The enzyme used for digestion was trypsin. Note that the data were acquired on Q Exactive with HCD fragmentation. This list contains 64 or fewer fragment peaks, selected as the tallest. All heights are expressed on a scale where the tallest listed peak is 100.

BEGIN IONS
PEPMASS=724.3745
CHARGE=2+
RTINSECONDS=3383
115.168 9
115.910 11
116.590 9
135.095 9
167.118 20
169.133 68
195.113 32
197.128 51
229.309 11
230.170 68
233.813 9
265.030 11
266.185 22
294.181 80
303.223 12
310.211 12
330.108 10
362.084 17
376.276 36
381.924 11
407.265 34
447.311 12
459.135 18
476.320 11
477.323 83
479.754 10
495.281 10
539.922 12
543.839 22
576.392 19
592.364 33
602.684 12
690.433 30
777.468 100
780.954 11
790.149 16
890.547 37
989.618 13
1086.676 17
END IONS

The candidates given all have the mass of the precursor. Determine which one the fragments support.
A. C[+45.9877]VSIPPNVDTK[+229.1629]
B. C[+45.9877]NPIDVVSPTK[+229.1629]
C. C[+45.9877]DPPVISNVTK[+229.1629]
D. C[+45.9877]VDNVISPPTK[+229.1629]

(C)

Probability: 0.90
Ions assigned: 777.468 [y5], 477.323 [y2], 294.181 [internal-PPV], 169.133 [internal-PV-CO], 230.170 [cleaved tag], 197.128 [internal-PV], 890.547 [y6], 376.276 [y1], 407.265 [internal-PPVI], 592.364 [y9^2], 195.113 [internal-PP], 690.433 [y4], 543.839 [y8^2], 167.118 [internal-PP-CO], 576.392 [y3], 459.135 [b4], 362.084 [b3], 1086.676 [y8], 989.618 [y7], 310.211 [internal-PVI], 265.030 [b2]